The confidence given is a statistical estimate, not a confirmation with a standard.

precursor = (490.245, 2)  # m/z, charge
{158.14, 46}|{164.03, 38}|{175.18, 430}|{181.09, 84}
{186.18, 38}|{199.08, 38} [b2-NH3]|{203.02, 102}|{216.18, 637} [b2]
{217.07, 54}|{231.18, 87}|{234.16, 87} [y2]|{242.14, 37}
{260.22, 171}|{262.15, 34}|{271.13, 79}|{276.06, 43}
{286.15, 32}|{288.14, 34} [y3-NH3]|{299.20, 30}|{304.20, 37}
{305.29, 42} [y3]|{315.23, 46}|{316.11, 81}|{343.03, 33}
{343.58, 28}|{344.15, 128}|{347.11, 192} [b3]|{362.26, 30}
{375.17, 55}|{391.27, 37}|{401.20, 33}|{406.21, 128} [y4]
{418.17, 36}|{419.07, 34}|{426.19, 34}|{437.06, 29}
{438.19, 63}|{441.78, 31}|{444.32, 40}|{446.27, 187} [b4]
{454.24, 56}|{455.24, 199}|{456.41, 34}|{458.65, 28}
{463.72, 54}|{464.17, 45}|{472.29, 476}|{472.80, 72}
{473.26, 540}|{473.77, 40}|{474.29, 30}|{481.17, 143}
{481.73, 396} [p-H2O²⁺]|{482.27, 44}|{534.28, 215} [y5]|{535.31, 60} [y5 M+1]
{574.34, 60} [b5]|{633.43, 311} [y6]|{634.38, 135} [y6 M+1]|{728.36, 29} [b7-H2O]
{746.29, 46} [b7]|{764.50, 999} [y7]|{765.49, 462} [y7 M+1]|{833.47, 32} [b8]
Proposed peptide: SQMVQTASK
Match confidence: 99%
Modifications: none
Molecular formula: C39H70N12O15S
Cleavages seen: 7 of 8
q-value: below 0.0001
From protein: Calmodulin (AB1Y20_018099, A0AB34JND5)
Residues: 410-418
Neutral mass: 978.475 Da
Residues whose order the peaks leave open: S1-Q2

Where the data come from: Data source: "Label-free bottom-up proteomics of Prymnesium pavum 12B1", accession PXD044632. The sample was prepared from Prymnesium parvum. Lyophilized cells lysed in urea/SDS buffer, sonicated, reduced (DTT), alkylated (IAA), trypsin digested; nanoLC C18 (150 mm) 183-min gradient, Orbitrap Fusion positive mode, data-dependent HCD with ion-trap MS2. Conditions of this sample: strain: 12B1; material: lyophilized cell pellet; extract: tryptic peptides (urea/SDS lysate). Digestion was done with trypsin. Which instrument and fragmentation? Orbitrap Fusion and CID. The fragment scans are low resolution (about ±0.5 m/z).